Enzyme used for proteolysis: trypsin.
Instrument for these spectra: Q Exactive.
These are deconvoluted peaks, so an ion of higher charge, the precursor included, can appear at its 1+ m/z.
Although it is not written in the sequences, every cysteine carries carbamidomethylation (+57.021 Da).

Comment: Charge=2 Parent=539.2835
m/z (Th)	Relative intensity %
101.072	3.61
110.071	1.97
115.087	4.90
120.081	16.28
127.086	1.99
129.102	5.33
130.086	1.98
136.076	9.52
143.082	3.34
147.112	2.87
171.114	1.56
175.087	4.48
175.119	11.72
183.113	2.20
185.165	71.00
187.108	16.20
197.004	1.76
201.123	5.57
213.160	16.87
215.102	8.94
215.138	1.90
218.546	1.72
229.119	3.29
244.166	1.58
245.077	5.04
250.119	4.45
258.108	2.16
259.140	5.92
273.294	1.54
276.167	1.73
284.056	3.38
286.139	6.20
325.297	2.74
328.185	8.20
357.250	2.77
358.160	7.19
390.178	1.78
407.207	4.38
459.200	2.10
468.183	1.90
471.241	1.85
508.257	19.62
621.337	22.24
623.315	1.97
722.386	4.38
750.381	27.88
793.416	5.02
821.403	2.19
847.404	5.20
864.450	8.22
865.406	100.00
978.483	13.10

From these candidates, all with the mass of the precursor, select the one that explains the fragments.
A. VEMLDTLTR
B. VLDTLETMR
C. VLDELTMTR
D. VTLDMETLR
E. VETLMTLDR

C
b and y ions matched to peaks: 4 for A, 7 for B, 10 for C, 3 for D and 3 for E.

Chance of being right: 0.99
Peak identities: 175.119 [y1] | 185.165 [a2] | 201.123 [internal LD-CO] | 213.160 [b2] | 215.138 [internal LT] | 229.119 [internal LD] | 245.077 [internal DE] | 259.140 [y2-NH3] | 276.167 [y2] | 328.185 [b3] | 358.160 [internal LDE] | 390.178 [y3-NH3] | 407.207 [y3] | 471.241 [internal LDEL] | 508.257 [y4] | 621.337 [y5] | 750.381 [y6] | 847.404 [y7-H2O] | 865.406 [y7] | 978.483 [y8]